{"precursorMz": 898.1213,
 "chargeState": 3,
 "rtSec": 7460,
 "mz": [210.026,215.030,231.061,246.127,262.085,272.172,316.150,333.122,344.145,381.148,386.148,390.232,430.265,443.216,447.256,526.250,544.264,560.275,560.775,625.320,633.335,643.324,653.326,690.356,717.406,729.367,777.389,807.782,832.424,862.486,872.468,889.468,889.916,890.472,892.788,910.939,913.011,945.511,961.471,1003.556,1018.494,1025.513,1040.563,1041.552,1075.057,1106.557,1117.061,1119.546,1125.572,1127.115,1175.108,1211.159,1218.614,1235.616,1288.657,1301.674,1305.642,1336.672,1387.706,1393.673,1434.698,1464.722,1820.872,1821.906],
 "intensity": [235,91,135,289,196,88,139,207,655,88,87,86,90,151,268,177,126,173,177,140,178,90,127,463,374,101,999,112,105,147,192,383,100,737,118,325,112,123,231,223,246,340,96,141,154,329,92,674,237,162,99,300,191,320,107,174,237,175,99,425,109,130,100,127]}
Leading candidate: DDLVTVKTPAFAESVTEGDVRWEK - very strong, 99%
Calculated monoisotopic mass: 2691.3392 Da; Cleavages seen: 16 of 23; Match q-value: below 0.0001; Organism: Homo sapiens; Observed mass: 2691.342 Da; Order not shown by the fragments: P9-A10, F11-A12, V20-K24
What each peak is: 717.406 is y5, 832.424 is y6 +D, 889.468 is y7 +G, 1018.494 is y8 +E, 1119.546 is y9 +T, 560.275 is y9 2+, 1218.614 is y10 +V, 1305.642 is y11 +S, 653.326 is y11 2+, 1434.698 is y12 +E, 1820.872 is y16, 910.939 is y16 2+, 961.471 is y17 2+ +T, 1025.513 is y18 2+ +K, 1075.057 is y19 2+ +V, 1125.572 is y20 2+ +T, 1175.108 is y21 2+ +V, 231.061 is b2 +DD, 344.145 is b3 +L, 443.216 is b4 +V, 544.264 is b5 +T, 643.324 is b6 +V, 872.468 is b8 +KT, 1040.563 is b10 +PA, 1387.706 is b13 +FAE, 1117.061 is y20-NH3 2+, 526.250 is b5-H2O, 625.320 is b6-H2O, 729.367 is b14-NH3 2+, 316.150 is a3, 430.265 is internal-TVKT, 560.775 is y9 2+ isotope

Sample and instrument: Species in the dataset: Homo sapiens and Mus musculus. The peptides result from digestion with trypsin. What were the spectra measured on? Q Exactive.